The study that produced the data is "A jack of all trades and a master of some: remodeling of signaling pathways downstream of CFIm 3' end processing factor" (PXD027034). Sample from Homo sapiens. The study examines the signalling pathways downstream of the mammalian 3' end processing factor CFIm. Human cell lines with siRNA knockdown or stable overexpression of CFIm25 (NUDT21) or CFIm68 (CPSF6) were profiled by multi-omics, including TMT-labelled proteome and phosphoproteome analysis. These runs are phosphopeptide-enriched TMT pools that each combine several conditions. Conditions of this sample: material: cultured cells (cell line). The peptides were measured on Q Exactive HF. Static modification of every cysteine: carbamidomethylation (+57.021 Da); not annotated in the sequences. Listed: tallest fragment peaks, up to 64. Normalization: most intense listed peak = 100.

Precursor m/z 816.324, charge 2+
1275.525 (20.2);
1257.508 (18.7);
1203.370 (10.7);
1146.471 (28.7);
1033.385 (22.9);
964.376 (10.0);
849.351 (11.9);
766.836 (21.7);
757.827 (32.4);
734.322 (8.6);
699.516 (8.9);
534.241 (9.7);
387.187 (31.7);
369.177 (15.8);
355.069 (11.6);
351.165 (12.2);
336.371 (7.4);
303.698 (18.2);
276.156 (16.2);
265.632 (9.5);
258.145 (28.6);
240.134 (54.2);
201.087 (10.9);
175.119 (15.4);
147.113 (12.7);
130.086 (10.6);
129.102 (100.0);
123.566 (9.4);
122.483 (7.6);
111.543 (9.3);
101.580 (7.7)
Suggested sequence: none found